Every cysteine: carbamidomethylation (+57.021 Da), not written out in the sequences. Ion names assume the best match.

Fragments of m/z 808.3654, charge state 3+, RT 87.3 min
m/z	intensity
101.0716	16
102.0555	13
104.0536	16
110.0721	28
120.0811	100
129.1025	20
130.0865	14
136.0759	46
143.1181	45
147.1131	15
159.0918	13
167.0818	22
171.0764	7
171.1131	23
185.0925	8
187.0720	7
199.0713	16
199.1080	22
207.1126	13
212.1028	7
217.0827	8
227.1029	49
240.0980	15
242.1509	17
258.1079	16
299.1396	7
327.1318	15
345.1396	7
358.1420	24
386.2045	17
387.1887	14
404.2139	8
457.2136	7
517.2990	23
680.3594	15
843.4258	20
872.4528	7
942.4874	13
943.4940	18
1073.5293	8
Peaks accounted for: 147.1131 y1 +K; 404.2139 y3 +QE; 517.2990 y4 +I; 680.3594 y5 +Y; 843.4258 y6 +Y; 942.4874 y7 +V; 1073.5293 y8 +M; 217.0827 b2 +ES; 129.1025 y1-H2O; 130.0865 y1-NH3; 386.2045 y3-H2O; 387.1887 y3-NH3; 199.0713 b2-H2O; 102.0555 a1; 167.0818 internal PS-H2O; 185.0925 internal PS; 199.1080 internal PE-CO; 227.1029 internal PE; 240.0980 internal EQ-H2O; 242.1509 internal IQ; 258.1079 internal EQ; 299.1396 internal YY-CO; 327.1318 internal YY; 345.1396 internal SEQ; 358.1420 internal PEM; 457.2136 internal PEMV; 101.0716 imm. Q; 104.0536 imm. M; 120.0811 imm. F; 136.0759 imm. Y
Possible sequences:
* ESTSEQMPSFPEMVYYIQEK - strong
Molecular formula: C107H159N23O37S2 | Theoretical neutral mass: 2422.0709 Da | Precursor error: +1.4 ppm | Matched intensity: 78% | Cleavages seen: 8 of 19 | From protein: Proteasome adapter and scaffold protein ECM29 (ECPAS, Q5VYK3) | Taxon: Homo sapiens | Measured neutral mass: 2422.074 Da | Order taken from the database: E1-S2, T3-E12, Q18-E19

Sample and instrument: Species: Homo sapiens. Conditions of this sample: strain: SW480; material: colon carcinoma cells; treatment: KP1537; extract: cytoplasmic fraction; method: shotgun LC-MS/MS, Q Exactive. Protein cleavage by trypsin. MS/MS fragmentation: HCD.